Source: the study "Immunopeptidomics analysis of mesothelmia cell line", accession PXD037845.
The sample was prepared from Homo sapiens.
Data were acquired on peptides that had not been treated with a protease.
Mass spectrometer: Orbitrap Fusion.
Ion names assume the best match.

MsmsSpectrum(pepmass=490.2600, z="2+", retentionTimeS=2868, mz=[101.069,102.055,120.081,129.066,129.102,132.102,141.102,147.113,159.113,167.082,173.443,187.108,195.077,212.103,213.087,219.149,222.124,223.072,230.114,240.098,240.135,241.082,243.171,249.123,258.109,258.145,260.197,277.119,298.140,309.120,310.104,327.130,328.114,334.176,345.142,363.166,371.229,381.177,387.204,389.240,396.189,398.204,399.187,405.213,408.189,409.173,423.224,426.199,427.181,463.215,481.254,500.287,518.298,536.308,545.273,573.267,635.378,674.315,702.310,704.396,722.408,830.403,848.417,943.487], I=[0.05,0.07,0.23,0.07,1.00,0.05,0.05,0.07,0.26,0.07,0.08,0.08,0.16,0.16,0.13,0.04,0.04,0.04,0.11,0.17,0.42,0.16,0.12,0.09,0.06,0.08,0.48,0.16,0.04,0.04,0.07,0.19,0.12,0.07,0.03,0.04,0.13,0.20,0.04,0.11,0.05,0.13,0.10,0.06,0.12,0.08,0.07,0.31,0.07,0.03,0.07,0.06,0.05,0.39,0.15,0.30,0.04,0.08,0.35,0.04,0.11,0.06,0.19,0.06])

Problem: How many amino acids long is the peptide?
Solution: Its length is 8 residues.

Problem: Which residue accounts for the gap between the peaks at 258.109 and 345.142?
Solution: Delta = 87.033; match: serine (S) (residue mass 87.032).

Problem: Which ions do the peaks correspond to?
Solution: 132.102 (y1+), 260.197 (y2+), 389.240 (y3+), 536.308 (y4+), 635.378 (y5+), 722.408 (y6+), 258.109 (b2+), 345.142 (b3+), 848.417 (b7+), 243.171 (y2-NH3+), 371.229 (y3-H2O+), 518.298 (y4-H2O+), 704.396 (y6-H2O+), 240.098 (b2-H2O+), 241.082 (b2-NH3+), 327.130 (b3-H2O+), 328.114 (b3-NH3+), 426.199 (b4-H2O+), 427.181 (b4-NH3+), 573.267 (b5-H2O+), 702.310 (b6-H2O+), 830.403 (b7-H2O+), 101.069 (a1+), 230.114 (a2+), 481.254 (parent-H2O++), 159.113 (SV-CO internal), 187.108 (SV internal), 240.135 (EK-H2O internal), 249.123 (FE-CO internal), 258.145 (EK internal), 277.119 (FE internal), 334.176 (SVF internal), 387.204 (FEK-H2O internal), 405.213 (FEK internal), 102.055 (immonium E), 120.081 (immonium F)

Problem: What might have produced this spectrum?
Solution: QESVFEKI
Assignment confidence: confident

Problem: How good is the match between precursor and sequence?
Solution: The theoretical value, m/z 490.2584, yields a relative error of +3.3 ppm.